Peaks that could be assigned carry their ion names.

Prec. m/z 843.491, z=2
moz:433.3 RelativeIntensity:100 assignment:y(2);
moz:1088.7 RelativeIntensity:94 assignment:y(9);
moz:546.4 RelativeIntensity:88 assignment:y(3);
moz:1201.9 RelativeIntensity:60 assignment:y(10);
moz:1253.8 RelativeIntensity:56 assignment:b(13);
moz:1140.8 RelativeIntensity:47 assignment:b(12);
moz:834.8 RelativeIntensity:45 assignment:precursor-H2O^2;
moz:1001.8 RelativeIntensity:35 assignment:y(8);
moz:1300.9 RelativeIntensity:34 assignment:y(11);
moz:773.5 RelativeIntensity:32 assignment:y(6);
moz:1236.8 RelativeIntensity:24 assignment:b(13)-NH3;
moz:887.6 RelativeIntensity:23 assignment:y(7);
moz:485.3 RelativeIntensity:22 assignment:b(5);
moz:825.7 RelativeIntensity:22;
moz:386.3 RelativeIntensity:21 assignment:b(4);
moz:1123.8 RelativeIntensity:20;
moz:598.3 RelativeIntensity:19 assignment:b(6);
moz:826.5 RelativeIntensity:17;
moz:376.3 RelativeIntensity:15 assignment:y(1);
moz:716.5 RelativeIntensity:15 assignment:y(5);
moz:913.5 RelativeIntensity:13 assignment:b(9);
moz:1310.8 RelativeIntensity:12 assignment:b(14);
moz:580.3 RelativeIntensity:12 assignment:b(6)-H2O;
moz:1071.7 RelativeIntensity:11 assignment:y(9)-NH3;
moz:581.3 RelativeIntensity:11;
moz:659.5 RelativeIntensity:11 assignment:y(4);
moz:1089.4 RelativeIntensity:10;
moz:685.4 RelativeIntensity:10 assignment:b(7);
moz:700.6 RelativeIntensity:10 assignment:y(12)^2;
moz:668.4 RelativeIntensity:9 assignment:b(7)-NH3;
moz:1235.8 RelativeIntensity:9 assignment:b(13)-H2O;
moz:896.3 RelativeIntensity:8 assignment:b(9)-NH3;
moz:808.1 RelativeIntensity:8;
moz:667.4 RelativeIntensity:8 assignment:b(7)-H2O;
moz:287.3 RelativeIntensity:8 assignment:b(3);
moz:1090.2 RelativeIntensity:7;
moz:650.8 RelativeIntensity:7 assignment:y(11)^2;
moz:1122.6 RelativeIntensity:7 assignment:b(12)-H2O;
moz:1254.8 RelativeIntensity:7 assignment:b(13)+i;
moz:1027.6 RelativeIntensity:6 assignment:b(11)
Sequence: NTAVVISNNGGIIGK(tmt)
P(correct): 99%
Protein's organism: Paratrimastix pyriformis; Neutral mass: 1684.967 Da; Stretches of unproven order: N1-A3

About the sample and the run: The sample material stems from Paratrimastix pyriformis. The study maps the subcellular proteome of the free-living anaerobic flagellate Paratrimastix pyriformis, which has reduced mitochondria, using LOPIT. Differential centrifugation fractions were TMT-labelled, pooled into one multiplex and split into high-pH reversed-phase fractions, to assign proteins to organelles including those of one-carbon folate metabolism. Peptides were produced with trypsin as the protease. MS/MS on Orbitrap Fusion, fragmentation by CID. Low-resolution MS/MS; allow 0.5 m/z on fragment masses.